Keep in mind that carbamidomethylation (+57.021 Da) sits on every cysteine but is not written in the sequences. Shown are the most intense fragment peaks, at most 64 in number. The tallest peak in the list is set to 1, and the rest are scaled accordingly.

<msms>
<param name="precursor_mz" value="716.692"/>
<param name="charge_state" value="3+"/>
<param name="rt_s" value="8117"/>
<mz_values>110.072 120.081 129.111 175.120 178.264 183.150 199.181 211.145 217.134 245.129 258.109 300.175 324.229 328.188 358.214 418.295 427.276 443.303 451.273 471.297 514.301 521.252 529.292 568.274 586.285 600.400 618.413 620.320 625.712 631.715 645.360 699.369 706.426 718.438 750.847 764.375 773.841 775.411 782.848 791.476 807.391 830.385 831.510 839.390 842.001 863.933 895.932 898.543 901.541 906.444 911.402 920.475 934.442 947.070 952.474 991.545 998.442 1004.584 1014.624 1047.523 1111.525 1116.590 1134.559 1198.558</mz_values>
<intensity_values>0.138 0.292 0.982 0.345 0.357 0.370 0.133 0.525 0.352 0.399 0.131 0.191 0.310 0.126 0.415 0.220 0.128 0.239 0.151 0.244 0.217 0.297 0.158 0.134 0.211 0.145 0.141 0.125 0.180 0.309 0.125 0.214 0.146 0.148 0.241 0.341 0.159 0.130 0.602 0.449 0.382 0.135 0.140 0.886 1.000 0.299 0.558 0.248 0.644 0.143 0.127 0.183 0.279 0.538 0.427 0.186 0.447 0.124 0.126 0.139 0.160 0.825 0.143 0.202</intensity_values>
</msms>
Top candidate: FPLILGGDHSLSM(ox)GSVSGMAR (firm)
Mods: oxidation on M13 | Backbone bonds with an ion: 12 of 20 | Precursor neutral mass: 2147.054 Da | Residues whose order the peaks leave open: F1-P2, G6-H9, G14-S15, S17-A20
Ions assigned: imm. H (110.072), imm. F (120.081), y1 (175.120), a2 (217.134), b2 (245.129), int. PLI (324.229), b3 (358.214), a4 (443.303), b4 (471.297), y5 (521.252), y6 (620.320), y16-CH4SO++ (750.847), y8 (764.375), y16-H2O++ (773.841), y16++ (782.848), y17-CH4SO++ (807.391), y17-H2O++ (830.385), y17++ (839.390), y18-CH4SO++ (863.933), y18++ (895.932), y9 (911.402), y19-CH4SO++ (920.475), y10-CH4SO (934.442), y19++ (952.474), y10 (998.442), y11-CH4SO (1047.523), y11 (1111.525), y12-CH4SO (1134.559), y12 (1198.558)

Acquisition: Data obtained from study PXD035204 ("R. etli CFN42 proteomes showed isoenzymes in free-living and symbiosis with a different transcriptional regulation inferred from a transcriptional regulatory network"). Species of origin: Rhizobium etli CFN 42. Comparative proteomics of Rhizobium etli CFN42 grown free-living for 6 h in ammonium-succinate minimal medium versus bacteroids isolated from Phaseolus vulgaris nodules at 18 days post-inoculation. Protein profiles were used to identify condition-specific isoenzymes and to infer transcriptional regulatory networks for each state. Conditions of this sample: strain: CFN42; material: free-living cells; setting: free-living culture; time: 6 h growth; medium: minimal medium with ammonium chloride and succinate. Protein cleavage by trypsin. Instrument: LTQ, HCD.